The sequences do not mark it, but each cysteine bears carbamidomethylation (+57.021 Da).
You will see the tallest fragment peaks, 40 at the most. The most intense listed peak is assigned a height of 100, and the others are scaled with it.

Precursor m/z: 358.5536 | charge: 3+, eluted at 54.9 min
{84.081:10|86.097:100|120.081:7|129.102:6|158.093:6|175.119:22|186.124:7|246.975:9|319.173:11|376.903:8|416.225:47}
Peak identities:
175.119: y1
319.173: y3
416.225: y4
186.124: b2
158.093: y1-NH3
84.081: imm(K-NH3)
86.097: imm(L/I)
120.081: imm(F)
Shortlist:
- GKLFVLPSGR | probable, 90%
Mods: none
Formula: C50H84N14O12
Monoisotopic mass: 1072.6393 Da
Explained intensity: 90%
Cleavages seen: 4 of 9
Residues whose order the peaks leave open: G1-K2, L3-L6, S8-G9

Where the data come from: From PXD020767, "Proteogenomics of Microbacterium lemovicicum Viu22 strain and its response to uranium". The sample is from Microbacterium sp. LEw-1055. Recorded for this sample: strain: Viu22. The digestion used trypsin. Data were collected on Q Exactive HF.